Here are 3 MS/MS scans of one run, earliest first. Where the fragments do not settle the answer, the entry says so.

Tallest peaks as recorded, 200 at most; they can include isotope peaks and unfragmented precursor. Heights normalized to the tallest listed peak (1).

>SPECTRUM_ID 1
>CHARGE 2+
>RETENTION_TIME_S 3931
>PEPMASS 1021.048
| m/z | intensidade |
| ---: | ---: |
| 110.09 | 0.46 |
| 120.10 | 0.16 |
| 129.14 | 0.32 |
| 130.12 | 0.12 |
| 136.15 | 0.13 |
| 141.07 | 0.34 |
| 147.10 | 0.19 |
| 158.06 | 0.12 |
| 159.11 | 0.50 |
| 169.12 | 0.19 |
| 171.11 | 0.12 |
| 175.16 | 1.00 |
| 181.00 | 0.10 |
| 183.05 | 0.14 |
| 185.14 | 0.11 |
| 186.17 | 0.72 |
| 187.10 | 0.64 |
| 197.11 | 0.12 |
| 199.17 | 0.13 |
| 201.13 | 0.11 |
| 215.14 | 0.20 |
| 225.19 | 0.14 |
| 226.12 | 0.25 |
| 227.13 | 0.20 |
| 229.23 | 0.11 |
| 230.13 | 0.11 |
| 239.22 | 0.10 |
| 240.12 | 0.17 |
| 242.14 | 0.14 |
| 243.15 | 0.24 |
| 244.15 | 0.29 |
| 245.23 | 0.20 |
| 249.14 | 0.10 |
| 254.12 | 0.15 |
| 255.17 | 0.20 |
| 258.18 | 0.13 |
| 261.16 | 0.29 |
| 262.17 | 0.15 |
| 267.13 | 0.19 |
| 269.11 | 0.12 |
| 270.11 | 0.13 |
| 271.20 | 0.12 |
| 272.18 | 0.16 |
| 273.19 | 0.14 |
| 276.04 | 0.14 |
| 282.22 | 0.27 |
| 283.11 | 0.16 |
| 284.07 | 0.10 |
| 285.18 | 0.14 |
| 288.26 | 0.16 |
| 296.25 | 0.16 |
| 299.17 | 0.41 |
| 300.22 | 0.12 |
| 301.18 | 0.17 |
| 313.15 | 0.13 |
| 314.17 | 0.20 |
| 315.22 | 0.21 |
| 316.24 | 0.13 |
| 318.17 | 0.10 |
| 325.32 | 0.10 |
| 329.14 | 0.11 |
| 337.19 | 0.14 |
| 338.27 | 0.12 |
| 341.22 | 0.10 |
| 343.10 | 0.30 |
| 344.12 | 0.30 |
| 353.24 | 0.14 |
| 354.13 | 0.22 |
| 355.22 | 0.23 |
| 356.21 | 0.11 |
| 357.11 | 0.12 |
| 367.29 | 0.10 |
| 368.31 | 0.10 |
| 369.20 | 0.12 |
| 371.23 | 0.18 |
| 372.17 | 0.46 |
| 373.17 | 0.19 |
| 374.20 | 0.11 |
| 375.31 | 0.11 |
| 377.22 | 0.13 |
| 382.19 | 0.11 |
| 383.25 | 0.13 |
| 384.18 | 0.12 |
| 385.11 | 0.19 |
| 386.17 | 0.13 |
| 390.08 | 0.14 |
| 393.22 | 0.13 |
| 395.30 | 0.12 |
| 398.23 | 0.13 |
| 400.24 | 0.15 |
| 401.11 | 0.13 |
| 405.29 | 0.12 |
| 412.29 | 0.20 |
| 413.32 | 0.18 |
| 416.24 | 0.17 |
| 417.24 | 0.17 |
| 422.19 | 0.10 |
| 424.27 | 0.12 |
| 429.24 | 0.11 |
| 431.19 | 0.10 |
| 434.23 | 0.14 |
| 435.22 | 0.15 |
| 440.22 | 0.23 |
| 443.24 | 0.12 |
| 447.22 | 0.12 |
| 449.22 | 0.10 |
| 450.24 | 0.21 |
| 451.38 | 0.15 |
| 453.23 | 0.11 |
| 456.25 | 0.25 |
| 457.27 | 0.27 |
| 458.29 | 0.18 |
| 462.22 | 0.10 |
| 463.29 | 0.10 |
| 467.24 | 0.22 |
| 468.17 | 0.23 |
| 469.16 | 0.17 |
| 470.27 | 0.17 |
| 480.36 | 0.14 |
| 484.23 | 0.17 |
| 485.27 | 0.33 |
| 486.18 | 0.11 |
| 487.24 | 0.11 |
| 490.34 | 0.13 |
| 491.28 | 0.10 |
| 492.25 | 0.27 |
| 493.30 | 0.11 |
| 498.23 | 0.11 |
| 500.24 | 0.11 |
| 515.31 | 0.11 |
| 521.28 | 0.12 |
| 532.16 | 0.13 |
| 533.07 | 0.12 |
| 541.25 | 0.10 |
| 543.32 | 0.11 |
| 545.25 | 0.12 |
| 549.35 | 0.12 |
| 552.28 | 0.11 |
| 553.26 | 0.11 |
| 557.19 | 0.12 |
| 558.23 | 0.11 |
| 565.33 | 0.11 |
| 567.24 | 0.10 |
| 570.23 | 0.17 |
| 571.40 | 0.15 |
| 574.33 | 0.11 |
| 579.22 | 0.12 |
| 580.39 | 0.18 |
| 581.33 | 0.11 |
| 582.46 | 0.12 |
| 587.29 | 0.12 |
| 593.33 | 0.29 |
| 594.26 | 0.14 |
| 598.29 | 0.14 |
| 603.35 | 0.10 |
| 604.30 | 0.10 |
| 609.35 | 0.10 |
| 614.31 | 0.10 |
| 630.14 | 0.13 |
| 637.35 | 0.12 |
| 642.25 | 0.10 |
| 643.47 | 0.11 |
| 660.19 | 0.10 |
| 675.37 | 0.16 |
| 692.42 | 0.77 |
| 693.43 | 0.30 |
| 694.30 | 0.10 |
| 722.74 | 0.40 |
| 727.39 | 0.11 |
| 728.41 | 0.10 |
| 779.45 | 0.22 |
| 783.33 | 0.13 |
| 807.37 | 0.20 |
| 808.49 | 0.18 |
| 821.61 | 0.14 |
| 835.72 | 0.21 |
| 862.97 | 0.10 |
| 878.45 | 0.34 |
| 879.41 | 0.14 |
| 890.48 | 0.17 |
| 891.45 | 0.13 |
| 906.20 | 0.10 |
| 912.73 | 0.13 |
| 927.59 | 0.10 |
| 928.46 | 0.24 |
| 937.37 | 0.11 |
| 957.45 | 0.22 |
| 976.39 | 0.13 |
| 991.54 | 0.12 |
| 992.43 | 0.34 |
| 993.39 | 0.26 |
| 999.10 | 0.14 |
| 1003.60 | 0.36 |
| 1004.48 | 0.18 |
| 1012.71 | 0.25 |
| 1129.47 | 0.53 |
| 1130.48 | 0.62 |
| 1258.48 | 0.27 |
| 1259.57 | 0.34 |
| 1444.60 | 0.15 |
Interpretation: SVGQLLK[Carbamidomethyl]EHNADVTGFIR
Match probability: 90%
Explained intensity: 27%
Bond coverage: 14 of 17
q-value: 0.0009
Measured neutral mass: 2040.081 Da
Order not shown by the fragments: S1-G3, K7-E8
Labelled peaks: 110.09 = immonium H, 120.10 = immonium F, 158.06 = y(1)-17, 159.11 = a(2), 169.12 = b(2)-18, 175.16 = y(1), 226.12 = b(3)-18, 244.15 = b(3), 288.26 = y(2), 354.13 = b(4)-18, 355.22 = b(4)-17, 372.17 = b(4), 417.24 = y(3)-18, 435.22 = y(3), 457.27 = a(5), 467.24 = b(5)-18, 485.27 = b(5), 486.18 = b(5) isotope, 492.25 = y(4), 493.30 = y(4) isotope, 580.39 = b(6)-18, 593.33 = y(5), 594.26 = y(5) isotope, 598.29 = b(6), 692.42 = y(6), 693.43 = y(6) isotope, 722.74 = y(12)(2+), 807.37 = y(7), 878.45 = y(8), 879.41 = y(8) isotope, 992.43 = y(9), 993.39 = y(9) isotope, 1129.47 = y(10)

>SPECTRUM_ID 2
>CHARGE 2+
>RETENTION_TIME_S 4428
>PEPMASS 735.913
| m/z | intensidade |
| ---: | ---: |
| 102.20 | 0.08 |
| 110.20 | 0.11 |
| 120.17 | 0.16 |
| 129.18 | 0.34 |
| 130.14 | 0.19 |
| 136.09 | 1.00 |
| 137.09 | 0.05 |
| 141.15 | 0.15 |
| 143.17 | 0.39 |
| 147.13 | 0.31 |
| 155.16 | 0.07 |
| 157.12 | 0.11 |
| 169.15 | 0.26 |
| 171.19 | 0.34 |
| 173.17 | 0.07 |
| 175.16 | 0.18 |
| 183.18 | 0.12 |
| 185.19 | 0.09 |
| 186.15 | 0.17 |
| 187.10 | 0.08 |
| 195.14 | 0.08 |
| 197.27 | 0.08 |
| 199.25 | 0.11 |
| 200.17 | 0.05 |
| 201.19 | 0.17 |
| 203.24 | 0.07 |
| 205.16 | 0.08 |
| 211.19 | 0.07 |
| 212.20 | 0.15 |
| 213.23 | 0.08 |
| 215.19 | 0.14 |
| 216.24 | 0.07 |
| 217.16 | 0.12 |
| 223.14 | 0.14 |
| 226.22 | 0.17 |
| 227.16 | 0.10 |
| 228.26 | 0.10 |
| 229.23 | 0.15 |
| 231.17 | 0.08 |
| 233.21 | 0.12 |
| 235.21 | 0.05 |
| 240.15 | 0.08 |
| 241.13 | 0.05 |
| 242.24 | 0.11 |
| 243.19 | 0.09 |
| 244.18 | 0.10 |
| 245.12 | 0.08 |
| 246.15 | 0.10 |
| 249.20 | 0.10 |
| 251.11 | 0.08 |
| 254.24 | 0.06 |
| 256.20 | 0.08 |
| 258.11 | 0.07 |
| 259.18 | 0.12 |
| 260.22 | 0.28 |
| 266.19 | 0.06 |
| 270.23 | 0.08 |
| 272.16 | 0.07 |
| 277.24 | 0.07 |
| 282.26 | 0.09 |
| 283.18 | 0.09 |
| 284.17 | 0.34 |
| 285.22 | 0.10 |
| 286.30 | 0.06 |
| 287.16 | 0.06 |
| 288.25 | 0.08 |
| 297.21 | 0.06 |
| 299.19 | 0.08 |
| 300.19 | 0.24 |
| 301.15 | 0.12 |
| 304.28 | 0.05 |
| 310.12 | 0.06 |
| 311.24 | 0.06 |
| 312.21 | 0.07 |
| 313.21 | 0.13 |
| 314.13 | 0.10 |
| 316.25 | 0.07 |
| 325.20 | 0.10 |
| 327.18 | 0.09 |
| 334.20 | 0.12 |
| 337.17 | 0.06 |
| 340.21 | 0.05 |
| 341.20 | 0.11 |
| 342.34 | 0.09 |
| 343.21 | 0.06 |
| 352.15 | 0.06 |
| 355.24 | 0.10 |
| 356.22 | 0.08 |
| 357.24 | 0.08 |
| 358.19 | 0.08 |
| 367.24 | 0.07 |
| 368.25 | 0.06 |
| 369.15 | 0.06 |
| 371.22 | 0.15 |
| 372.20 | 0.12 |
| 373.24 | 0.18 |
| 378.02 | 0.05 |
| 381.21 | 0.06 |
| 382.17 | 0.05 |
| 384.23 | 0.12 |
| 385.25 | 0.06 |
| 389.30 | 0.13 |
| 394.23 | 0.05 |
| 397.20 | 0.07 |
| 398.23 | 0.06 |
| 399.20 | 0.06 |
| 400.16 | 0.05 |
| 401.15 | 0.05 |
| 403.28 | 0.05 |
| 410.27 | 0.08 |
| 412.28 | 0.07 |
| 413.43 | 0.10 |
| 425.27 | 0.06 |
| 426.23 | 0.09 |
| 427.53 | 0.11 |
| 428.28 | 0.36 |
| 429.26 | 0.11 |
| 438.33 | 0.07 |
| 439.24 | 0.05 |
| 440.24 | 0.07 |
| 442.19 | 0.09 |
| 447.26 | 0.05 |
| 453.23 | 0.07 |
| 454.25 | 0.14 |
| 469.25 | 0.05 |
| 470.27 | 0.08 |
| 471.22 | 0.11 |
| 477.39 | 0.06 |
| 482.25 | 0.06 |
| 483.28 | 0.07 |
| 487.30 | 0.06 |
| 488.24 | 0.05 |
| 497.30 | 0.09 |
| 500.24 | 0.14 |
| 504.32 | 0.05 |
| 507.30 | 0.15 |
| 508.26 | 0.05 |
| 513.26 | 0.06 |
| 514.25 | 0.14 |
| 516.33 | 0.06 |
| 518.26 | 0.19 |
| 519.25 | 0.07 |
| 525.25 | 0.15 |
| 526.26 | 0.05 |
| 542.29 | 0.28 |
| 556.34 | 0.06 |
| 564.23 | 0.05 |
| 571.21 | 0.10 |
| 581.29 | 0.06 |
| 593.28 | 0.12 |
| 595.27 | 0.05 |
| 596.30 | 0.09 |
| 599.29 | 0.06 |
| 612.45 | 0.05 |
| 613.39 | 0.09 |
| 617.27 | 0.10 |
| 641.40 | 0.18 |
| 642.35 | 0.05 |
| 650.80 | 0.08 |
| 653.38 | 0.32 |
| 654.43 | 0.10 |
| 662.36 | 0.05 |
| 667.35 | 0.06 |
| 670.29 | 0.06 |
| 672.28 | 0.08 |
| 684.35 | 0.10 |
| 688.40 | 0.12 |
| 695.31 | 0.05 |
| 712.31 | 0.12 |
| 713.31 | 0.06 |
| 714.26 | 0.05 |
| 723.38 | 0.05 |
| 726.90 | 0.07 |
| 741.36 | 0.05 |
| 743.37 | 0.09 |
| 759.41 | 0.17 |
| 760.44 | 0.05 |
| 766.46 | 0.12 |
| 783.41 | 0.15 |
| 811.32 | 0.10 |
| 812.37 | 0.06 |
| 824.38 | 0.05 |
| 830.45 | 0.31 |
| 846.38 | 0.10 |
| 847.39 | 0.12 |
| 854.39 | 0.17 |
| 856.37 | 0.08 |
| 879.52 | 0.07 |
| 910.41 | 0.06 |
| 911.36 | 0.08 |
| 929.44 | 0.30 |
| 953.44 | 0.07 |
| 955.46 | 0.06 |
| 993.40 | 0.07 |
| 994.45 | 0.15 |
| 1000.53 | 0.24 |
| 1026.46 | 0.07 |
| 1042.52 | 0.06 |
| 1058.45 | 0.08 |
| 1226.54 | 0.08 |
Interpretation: GIDK[Carbamidomethyl]AVAAAVEELK
Match probability: 75%
Measured neutral mass: 1469.811 Da
Labelled peaks: 129.18 = y(1)-18, 143.17 = a(2), 147.13 = y(1), 171.19 = b(2), 258.11 = a(3), 260.22 = y(2), 371.22 = y(3)-18 or y(7)-18(2+), 389.30 = y(3), 453.23 = b(4)-18, 454.25 = b(4)-17, 471.22 = b(4), 500.24 = y(4)-18, 514.25 = a(5), 518.26 = y(4), 519.25 = y(4) isotope, 525.25 = b(5)-17, 526.26 = b(5)-17 isotope, 542.29 = b(5), 599.29 = y(5)-18, 613.39 = a(6), 617.27 = y(5), 641.40 = b(6), 642.35 = b(6) isotope, 688.40 = y(6), 712.31 = b(7), 713.31 = b(7) isotope, 741.36 = y(7)-18, 759.41 = y(7), 760.44 = y(7) isotope, 783.41 = b(8), 830.45 = y(8), 854.39 = b(9), 929.44 = y(9), 953.44 = b(10), 1000.53 = y(10)

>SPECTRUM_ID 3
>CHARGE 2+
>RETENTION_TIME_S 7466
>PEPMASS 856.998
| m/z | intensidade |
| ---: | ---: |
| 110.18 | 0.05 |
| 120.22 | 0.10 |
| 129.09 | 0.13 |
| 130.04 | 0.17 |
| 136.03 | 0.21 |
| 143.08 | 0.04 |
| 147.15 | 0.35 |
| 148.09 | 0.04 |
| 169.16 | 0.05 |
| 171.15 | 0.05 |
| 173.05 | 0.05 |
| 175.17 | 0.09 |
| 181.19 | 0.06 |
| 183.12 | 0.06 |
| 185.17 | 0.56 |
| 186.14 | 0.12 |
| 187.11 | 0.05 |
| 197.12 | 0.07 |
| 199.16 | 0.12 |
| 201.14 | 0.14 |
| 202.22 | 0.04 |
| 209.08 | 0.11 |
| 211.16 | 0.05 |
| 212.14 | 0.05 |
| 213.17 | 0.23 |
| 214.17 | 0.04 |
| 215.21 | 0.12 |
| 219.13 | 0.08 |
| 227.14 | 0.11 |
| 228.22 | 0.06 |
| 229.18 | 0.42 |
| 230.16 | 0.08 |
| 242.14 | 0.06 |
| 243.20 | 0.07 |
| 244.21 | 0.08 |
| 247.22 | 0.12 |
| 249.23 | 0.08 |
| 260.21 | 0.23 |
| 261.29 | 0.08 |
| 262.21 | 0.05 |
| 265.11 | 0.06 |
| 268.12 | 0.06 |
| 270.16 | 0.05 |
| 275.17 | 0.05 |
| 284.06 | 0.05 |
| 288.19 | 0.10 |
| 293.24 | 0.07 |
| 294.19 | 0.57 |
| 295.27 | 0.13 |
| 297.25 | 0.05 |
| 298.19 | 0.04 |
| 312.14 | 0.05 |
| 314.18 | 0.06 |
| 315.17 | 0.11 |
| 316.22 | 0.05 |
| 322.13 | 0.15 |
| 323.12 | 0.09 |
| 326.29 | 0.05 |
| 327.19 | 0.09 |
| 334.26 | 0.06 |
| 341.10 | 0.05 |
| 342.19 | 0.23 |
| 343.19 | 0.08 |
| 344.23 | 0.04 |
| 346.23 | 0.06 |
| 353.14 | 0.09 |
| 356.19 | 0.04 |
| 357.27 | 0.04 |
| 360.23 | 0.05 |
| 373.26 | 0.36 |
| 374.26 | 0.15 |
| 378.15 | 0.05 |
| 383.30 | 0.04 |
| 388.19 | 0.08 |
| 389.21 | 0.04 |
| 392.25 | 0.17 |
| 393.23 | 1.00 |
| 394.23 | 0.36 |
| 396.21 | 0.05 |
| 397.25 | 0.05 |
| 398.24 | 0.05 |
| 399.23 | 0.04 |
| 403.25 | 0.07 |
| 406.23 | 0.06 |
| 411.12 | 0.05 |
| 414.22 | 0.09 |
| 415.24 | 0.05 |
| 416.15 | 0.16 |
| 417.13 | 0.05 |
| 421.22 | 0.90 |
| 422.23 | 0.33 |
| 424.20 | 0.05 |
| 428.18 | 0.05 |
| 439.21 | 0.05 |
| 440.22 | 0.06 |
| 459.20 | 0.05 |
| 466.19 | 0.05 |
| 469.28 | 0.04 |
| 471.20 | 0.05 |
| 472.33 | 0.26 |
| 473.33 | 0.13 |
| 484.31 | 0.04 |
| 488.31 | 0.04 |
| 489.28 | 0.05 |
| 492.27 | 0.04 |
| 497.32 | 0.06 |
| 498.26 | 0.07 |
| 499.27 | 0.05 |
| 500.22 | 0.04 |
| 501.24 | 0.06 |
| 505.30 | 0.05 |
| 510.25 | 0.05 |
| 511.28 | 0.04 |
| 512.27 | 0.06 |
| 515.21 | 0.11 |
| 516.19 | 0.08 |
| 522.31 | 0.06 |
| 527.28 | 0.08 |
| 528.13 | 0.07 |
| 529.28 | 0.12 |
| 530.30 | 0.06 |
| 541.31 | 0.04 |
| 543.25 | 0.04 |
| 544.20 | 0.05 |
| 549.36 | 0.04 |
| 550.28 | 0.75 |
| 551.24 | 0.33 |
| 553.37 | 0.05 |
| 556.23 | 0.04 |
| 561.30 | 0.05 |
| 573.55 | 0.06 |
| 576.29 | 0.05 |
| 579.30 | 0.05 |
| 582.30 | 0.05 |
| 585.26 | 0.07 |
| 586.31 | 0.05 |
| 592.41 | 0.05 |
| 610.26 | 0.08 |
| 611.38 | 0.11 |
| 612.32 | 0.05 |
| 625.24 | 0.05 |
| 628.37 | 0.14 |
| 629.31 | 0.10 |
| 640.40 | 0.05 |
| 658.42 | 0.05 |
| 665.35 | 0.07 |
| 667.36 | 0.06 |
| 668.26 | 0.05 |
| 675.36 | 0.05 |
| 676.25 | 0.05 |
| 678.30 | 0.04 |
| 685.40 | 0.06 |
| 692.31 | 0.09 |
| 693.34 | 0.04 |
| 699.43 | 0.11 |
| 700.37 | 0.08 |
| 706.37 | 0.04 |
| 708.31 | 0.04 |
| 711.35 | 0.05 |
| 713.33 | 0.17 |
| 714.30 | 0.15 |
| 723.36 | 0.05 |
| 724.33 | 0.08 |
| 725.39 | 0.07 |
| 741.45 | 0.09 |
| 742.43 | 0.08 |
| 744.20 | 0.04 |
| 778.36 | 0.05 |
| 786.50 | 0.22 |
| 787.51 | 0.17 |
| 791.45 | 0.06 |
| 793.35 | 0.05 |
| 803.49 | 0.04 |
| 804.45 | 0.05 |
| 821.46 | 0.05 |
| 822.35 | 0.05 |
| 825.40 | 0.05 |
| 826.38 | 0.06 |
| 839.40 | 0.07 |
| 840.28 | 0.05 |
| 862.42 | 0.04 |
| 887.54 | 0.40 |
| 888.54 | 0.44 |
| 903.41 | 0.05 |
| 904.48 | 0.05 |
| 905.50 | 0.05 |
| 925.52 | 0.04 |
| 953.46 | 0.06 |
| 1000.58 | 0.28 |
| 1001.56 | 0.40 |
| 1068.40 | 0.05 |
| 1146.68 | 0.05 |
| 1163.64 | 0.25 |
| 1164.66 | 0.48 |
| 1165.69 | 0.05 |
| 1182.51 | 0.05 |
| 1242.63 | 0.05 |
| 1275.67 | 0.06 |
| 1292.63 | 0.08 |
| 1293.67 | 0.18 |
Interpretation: [Glu->pyro-Glu]-EPIVEYLTSNIVLLK
Match probability: 75%
Measured neutral mass: 1711.981 Da
Labelled peaks: 129.09 = y(1)-18, 130.04 = y(1)-17, 136.03 = immonium Y, 147.15 = y(1), 209.08 = b(2), 242.14 = y(2)-18, 260.21 = y(2), 294.19 = a(3), 322.13 = b(3), 356.19 = y(3)-17, 373.26 = y(3), 393.23 = a(4), 403.25 = b(4)-18, 421.22 = b(4), 422.23 = b(4) isotope, 472.33 = y(4), 522.31 = a(5), 550.28 = b(5), 551.24 = b(5) isotope, 699.43 = y(6), 713.33 = b(6), 786.50 = y(7), 826.38 = b(7), 887.54 = y(8), 1000.58 = y(9), 1146.68 = y(10)-17, 1163.64 = y(10), 1275.67 = y(11)-17, 1292.63 = y(11)

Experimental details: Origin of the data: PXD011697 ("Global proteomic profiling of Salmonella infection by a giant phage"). The sample was taken from Salmonella phage SPN3US. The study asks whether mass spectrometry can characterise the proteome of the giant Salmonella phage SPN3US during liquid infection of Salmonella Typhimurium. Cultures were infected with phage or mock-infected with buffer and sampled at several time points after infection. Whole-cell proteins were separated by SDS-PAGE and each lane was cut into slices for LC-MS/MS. Sample conditions: material: cells; medium: M9CA medium with glucose. Protease used: trypsin. Instrument | Orbitrap Fusion Lumos. Expect fragment mass errors of up to 0.5 m/z.